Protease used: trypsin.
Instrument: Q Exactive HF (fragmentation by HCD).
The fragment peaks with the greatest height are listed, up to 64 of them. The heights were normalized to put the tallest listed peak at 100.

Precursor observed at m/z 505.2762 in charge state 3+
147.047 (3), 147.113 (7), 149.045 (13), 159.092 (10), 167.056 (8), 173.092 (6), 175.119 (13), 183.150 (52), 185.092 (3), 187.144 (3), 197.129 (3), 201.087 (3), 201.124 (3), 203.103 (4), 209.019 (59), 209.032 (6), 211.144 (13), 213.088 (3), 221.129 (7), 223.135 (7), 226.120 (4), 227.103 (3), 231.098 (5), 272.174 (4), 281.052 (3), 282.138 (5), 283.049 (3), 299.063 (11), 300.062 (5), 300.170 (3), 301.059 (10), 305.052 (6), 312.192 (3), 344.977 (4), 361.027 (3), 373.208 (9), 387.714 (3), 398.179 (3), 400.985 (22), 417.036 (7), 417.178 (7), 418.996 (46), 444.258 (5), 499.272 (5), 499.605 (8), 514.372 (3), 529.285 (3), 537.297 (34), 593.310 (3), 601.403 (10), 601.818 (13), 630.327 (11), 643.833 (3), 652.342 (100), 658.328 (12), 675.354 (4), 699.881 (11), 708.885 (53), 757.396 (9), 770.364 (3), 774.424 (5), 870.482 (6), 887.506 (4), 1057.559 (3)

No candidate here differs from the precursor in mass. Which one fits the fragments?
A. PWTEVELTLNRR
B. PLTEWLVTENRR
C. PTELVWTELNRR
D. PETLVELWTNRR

B, namely PLTEWLVTENRR. A count of matched b and y ions gives 3 for A, 13 for B, 4 for C and 5 for D.

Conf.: very high
Fragment annotation:
- 652.34: y10++
- 708.89: y11++
- 183.15: a2+
- 537.30: y8++
- 211.14: b2+
- 601.82: y9++
- 175.12: y1+
- 658.33: y5-NH3+
- 699.88: y11-H2O++
- 159.09: immonium W
- 757.40: y6-NH3+
- 499.61: prec-NH3+++
- 417.18: internal TEW
- 223.14: y3++
- 870.48: y7-NH3+
- 774.42: y6+
- 444.26: y7++
- 231.10: internal TE
- 499.27: prec-H2O+++
- 203.10: internal TE-CO
- 675.35: y5+
- 272.17: internal WL-CO
- 887.51: y7+
- 593.31: y9-NH3++
- 300.17: internal WL
- 643.83: y10-NH3++
- 213.09: internal TE-H2O
- 387.71: y6++
- 201.12: internal VT
- 312.19: b3+